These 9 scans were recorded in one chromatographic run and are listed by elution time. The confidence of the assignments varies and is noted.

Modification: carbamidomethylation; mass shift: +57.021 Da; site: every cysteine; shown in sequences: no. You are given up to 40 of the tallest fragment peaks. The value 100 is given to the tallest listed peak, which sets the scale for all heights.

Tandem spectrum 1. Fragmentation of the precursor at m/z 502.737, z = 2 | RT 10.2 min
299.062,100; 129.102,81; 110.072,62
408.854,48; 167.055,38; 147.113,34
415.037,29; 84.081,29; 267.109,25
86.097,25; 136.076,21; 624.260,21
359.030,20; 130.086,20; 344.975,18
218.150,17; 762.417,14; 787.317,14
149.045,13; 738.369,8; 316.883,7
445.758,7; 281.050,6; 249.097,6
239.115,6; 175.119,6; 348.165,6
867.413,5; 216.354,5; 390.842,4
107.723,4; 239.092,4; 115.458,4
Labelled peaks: no assignments
Plausible peptides: not identified

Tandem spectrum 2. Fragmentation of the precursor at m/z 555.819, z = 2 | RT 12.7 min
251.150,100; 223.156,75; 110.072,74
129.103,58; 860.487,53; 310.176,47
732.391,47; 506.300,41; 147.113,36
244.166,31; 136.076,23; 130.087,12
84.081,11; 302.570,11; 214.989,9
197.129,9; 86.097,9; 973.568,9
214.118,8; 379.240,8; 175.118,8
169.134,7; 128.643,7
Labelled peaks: no assignments
Plausible peptides: unassigned

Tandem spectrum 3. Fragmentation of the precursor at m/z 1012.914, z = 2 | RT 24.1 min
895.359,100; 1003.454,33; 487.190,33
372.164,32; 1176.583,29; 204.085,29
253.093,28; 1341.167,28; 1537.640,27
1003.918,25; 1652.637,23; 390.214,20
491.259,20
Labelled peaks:
390.21 y3 +GWK
491.26 y4 +T
1537.64 y13
1652.64 y14 +D
895.36 y15++ +H
372.16 b3 +YAH
487.19 b4 +D
253.09 internal HD
Plausible peptides:
#1 YAHDEESAEDQEETGWK with an M+1 precursor, 45%
#2 YAHDEETADDQEETGWK with an M+1 precursor, 45%
The fragments do not clearly separate these candidates.

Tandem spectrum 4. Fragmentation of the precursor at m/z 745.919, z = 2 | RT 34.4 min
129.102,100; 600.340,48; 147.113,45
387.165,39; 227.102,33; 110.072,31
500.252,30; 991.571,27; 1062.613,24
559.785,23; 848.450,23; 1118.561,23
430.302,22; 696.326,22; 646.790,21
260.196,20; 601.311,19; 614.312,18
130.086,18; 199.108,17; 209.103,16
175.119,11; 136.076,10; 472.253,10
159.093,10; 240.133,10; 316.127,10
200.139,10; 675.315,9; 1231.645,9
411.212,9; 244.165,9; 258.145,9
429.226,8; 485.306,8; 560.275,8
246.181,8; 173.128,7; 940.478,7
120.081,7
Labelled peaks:
147.11 y1 +K
260.20 y2 +I
991.57 y9
1062.61 y10 +A
600.34 y11++ +H
429.23 b3 +KYH
1118.56 b10
559.79 b10++
1231.65 b11 +I
129.10 y1-H2O
130.09 y1-NH3
411.21 b3-H2O
209.10 internal HA
110.07 imm H
120.08 imm F
136.08 imm Y
Plausible peptides:
#1 KYHAFLASEAIIK, 90%
Matched intensity: 53%

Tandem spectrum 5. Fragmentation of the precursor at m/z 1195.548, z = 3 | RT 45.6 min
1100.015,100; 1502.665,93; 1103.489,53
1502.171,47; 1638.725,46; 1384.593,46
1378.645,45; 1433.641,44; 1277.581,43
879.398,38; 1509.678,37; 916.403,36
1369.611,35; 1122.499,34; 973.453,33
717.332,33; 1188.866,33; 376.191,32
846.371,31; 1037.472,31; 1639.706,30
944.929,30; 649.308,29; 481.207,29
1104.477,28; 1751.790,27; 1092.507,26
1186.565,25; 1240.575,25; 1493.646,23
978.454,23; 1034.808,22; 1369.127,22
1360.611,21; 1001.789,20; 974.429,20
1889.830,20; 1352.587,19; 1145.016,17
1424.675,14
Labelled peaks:
376.19 y4
649.31 y6 +CI
879.40 y8 +TE
978.45 y9 +V
1092.51 y10 +N
1277.58 y12 +GQ
1378.65 y13 +T
1509.68 y14 +M
1638.73 y15 +E
1751.79 y16 +L
944.93 y17++ +H
1100.02 y21++
1240.58 y24++ +GSH
1369.13 y26++ +QE
1433.64 y27++ +E
1502.17 y28++ +H
481.21 b4
717.33 b6 +VH
846.37 b7 +E
974.43 b8 +Q
1103.49 b9 +E
1384.59 b12 +GSH
916.40 b17++
1037.47 b19++ +LE
1352.59 b25++
1360.61 y13-H2O
1493.65 y28-NH3++
1145.02 b21-NH3++
1188.87 p-H2O+++
1502.67 y28++ isotope
Plausible peptides:
#1 AFFDVHEQEGSHPGGVHLEMTGQNVTECIGGSR with an M+2 precursor, 99%
Matched intensity: 81%

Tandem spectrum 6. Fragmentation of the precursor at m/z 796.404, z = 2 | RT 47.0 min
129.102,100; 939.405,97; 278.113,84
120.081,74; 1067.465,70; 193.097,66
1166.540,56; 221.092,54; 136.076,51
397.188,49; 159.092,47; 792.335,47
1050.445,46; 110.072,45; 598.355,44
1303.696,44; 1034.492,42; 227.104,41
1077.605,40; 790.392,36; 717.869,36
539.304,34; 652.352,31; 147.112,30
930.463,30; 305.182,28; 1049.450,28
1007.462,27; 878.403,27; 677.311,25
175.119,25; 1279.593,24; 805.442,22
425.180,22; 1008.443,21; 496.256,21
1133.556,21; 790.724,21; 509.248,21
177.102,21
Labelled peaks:
147.11 y1 +K
598.36 y5
1034.49 y8 +FCE
1133.56 y9 +V
129.10 y1-H2O
509.25 y8-NH3++
539.30 b5-H2O
120.08 imm F
159.09 imm W
Plausible peptides:
#1 ISWAVFCEPPKEK with an M+1 precursor, 75%

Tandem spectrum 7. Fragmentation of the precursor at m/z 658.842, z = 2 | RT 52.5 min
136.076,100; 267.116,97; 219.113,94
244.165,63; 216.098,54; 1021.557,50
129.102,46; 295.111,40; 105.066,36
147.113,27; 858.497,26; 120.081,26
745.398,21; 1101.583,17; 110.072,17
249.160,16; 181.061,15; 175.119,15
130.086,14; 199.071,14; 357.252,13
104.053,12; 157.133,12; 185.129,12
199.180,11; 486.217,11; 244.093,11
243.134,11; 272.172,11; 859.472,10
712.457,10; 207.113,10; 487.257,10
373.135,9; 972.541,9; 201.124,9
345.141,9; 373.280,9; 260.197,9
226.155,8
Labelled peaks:
147.11 y1 +K
260.20 y2 +L
373.28 y3 +I
858.50 y7
1021.56 y8 +Y
295.11 b2 +YM
129.10 y1-H2O
130.09 y1-NH3
267.12 a2
216.10 internal NE-CO
243.13 internal EI
244.09 internal NE
373.14 internal NEE
486.22 internal LNEE
104.05 imm M
136.08 imm Y
Plausible peptides:
#1 YMYLNEEILK with an M+1 precursor, 90%
Matched intensity: 53%

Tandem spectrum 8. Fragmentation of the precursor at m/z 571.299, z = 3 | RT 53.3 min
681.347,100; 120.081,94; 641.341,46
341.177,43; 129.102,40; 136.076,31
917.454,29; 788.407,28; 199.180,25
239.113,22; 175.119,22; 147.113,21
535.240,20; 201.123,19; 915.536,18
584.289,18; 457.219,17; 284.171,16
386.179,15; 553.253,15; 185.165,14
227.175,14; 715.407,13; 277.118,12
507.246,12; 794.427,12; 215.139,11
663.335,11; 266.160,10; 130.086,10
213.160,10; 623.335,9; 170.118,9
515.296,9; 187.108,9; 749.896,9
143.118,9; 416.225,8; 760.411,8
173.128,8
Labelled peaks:
147.11 y1 +K
284.17 y2 +H
584.29 y5 +GGW
681.35 y6 +P
341.18 y6++
794.43 y7 +L
239.11 b2 +TH
386.18 b3 +F
457.22 b4 +A
641.34 b6 +LA
788.41 b7 +F
917.45 b8 +E
129.10 y1-H2O
130.09 y1-NH3
266.16 y2-H2O
623.34 b6-H2O
760.41 a7
277.12 internal FE
535.24 internal PGGWH
120.08 imm F
Plausible peptides:
#1 THFALAFELPGGWHK with an M+1 precursor, 99%
Matched intensity: 67%

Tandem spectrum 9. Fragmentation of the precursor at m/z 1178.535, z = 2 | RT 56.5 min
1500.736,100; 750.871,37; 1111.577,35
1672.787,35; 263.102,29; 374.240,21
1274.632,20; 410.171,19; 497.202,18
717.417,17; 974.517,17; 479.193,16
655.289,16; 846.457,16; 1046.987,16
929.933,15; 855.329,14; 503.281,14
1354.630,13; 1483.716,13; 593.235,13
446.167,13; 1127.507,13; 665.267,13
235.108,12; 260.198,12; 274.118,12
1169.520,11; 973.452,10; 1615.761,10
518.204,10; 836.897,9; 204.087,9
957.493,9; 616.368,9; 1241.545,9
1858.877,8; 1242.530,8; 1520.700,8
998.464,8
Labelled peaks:
260.20 y2 +LK
374.24 y3 +N
503.28 y4 +E
616.37 y5 +L
717.42 y6 +T
846.46 y7 +E
974.52 y8 +Q
1111.58 y9 +H
1274.63 y10 +Y
1500.74 y12 +PE
750.87 y12++
1615.76 y13 +D
1672.79 y14 +G
836.90 y14++
1858.88 y15 +W
929.93 y15++
973.45 y16++ +S
1046.99 y17++ +F
263.10 b2 +FD
410.17 b3 +F
497.20 b4 +S
855.33 b7 +WGD
957.49 y8-NH3
1483.72 y12-NH3
479.19 b4-H2O
665.27 b5-H2O
235.11 a2
1169.52 p-NH3++
274.12 internal SW
446.17 internal SWGD
655.29 internal PEYHQ
Plausible peptides:
#1 FDFSWGDPEYHQETLENLK with an M+1 precursor, 99%
Matched intensity: 87%

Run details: enzyme=trypsin. Which instrument? Q Exactive HF.